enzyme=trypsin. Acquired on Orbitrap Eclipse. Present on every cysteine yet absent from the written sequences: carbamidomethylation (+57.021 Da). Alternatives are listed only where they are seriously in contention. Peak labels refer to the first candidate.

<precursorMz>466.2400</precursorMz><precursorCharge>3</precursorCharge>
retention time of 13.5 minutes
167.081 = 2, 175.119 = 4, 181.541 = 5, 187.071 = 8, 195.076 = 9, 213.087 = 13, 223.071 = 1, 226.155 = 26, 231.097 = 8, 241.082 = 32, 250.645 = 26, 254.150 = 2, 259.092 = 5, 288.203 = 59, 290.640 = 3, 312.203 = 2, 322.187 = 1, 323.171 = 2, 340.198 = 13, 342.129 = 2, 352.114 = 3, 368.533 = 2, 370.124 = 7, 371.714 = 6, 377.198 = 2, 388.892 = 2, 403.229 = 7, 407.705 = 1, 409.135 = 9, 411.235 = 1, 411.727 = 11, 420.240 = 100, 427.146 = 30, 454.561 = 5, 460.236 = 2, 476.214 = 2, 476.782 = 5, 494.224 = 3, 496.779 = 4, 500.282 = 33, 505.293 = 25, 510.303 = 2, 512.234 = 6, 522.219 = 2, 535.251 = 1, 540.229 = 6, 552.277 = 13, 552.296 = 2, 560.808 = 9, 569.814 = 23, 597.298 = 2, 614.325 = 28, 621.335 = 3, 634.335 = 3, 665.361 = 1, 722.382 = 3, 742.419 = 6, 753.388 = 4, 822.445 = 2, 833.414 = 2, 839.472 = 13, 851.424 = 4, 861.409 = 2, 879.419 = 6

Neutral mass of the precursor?
(m/z − 1.00728) × 3 = 1395.698 Da.

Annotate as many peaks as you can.
175.119 (y1), 187.071 (EG internal), 213.087 (PD internal), 226.155 (PK internal), 231.097 (a2), 241.082 (b2-18), 250.645 (y4(2+)), 259.092 (b2), 288.203 (y2), 340.198 (PKN internal), 370.124 (b3-18), 371.714 (y6(2+)), 403.229 (y3), 411.235 (y7-18(2+)), 411.727 (y7-17(2+)), 420.240 (y7(2+)), 427.146 (b4-18), 460.236 (p-18(3+)), 476.782 (y8(2+)), 496.779 (y9-17(2+)), 500.282 (y4), 505.293 (y9(2+)), 540.229 (b5-18), 552.277 (PKNPD internal), 560.808 (y10-18(2+)), 569.814 (y10(2+)), 597.298 (y5-17), 614.325 (y5), 634.335 (y11(2+)), 665.361 (PKNPDL internal), 742.419 (y6), 822.445 (y7-17), 839.472 (y7), 879.419 (b8-18)

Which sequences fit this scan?
EEEGLPKNPDLR (very strong, 99%)

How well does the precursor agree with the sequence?
Theoretical m/z = 466.2404, thus error = -0.9 ppm.

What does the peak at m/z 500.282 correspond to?
m/z 500.282 = y4; the last 4 residues (PDLR), charge 1+.